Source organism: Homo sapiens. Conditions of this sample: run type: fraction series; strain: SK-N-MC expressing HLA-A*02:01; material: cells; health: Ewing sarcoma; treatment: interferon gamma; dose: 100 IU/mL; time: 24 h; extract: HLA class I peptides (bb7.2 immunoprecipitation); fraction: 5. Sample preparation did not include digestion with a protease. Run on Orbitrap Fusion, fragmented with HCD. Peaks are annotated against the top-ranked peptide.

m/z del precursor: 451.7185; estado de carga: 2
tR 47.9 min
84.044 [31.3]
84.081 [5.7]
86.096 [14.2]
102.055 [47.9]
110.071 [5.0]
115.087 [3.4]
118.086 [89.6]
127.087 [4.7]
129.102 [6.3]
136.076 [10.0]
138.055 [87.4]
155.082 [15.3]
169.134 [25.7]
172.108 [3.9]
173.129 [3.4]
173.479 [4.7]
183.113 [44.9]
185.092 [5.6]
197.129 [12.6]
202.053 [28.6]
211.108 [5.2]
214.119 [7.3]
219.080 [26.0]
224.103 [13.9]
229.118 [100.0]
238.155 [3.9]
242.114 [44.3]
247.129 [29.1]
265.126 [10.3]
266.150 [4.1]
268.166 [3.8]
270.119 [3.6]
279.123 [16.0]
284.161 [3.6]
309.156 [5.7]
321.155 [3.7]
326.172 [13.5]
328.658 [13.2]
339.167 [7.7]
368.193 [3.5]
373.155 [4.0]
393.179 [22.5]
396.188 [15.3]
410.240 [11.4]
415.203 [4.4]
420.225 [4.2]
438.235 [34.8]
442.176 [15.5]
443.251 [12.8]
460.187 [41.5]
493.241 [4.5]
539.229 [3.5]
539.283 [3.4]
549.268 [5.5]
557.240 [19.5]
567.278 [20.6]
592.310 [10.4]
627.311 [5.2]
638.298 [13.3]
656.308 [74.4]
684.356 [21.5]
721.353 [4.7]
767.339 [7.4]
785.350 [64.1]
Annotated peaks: y1 at 118.086, y2 at 247.129, y4 at 443.251, y7 at 684.356, b2 at 219.080, b4 at 373.155, b5 at 460.187, b6 at 557.240, b7 at 656.308, b8 at 785.350, y2-H2O at 229.118, b2-CH4SO at 155.082, b4-CH4SO at 309.156, b5-CH4SO at 396.188, b5-H2O at 442.176, b6-CH4SO at 493.241, b6-H2O at 539.229, b7-CH4SO at 592.310, b7-H2O at 638.298, b8-CH4SO at 721.353, b8-H2O at 767.339, int(PV-CO) at 169.134, int(SP) at 185.092, int(PV) at 197.129, int(PGS-H2O) at 224.103, int(PGS) at 242.114, int(SPV-H2O) at 266.150, int(SPV) at 284.161, int(PVE) at 326.172, int(PGSP) at 339.167, int(PGSPV) at 438.235, int(PGSPVE) at 567.278, immonium E-H2O at 84.044, immonium E at 102.055
Peptide matches:
1. AM(+15.99)PGSPVEV [confident]
Precursor error: +1.0 ppm; Intensity explained: 71%; Bond coverage: 6 of 8; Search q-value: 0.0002; Protein's organism: Homo sapiens; Measured neutral mass: 901.422 Da; Order taken from the database: A1-M2, P3-G4